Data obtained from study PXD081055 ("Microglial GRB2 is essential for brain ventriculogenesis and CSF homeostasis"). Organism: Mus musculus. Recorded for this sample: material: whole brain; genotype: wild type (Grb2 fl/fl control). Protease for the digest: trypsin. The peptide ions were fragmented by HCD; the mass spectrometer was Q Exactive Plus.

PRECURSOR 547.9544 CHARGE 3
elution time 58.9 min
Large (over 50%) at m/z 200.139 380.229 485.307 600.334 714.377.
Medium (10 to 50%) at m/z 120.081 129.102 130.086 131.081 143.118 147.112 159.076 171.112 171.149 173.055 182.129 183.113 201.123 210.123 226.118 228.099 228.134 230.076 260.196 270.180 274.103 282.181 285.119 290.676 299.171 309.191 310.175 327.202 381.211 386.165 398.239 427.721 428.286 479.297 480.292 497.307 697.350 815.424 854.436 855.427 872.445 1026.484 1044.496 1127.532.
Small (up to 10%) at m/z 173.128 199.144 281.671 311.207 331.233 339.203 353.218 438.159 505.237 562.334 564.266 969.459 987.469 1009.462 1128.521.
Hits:
1. QVVAVTGDGTNDGPALK (confidence 99%)
PTMs: none
Calculated mass: 1640.8370 Da
Share of listed intensity explained: 87%
Observed mass: 1640.841 Da
Peaks accounted for: {"129.102": "y1-H2O", "130.086": "y1-NH3", "131.081": "internal TG-CO", "143.118": "internal VA-CO", "147.112": "y1", "159.076": "internal TG", "171.112": "internal VA", "171.149": "internal VV-CO", "173.055": "internal GD", "173.128": "internal VT-CO", "183.113": "internal VT-H2O", "199.144": "internal VV", "200.139": "a2", "201.123": "internal VT", "210.123": "b2-H2O", "226.118": "internal GPA", "228.134": "b2", "230.076": "internal ND", "260.196": "y2", "270.180": "internal VVA", "274.103": "internal TGD", "282.181": "internal PAL", "309.191": "b3-H2O", "310.175": "b3-NH3", "327.202": "b3", "331.233": "y3", "339.203": "internal GPAL", "380.229": "b4-H2O", "381.211": "b4-NH3", "398.239": "b4", "427.721": "y9-H2O 2+", "428.286": "y4", "479.297": "b5-H2O", "485.307": "y5", "497.307": "b5", "564.266": "y12-H2O 2+", "600.334": "y6", "697.350": "y7-NH3", "714.377": "y7", "815.424": "y8", "854.436": "y9-H2O", "872.445": "y9", "969.459": "y10-H2O", "987.469": "y10", "1026.484": "y11-H2O", "1044.496": "y11", "1127.532": "y12-H2O", "1128.521": "y12-NH3"}